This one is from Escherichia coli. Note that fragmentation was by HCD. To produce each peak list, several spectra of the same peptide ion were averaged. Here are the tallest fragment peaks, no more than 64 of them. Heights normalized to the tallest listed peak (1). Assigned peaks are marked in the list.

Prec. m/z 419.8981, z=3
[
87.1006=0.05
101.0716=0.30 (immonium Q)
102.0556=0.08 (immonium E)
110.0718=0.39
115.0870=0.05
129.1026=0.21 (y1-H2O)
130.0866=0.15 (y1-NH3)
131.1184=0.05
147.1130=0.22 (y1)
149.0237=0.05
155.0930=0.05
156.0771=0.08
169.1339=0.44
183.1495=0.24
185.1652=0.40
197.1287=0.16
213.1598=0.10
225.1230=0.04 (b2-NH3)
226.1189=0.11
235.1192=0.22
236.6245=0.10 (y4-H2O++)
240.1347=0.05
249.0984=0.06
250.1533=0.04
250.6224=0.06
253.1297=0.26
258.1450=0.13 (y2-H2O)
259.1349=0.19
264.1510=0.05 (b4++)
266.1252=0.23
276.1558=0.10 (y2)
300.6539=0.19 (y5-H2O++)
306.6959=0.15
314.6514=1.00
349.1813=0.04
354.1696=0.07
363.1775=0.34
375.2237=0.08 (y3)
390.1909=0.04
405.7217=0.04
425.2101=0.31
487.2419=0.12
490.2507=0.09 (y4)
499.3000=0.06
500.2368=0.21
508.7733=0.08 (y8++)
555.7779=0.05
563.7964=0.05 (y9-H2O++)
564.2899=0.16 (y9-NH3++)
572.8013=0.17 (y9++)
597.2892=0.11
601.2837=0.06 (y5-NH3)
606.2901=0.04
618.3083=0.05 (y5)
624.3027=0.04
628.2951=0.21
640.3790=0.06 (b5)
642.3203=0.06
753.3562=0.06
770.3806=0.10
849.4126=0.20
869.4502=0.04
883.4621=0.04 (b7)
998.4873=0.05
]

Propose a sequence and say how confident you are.
LQREIQDVEK
Confidence: secure
Could also be: none found

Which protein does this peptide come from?
Pole-localizer protein TmaR (tmaR, P0A8M6), residues 24 to 33.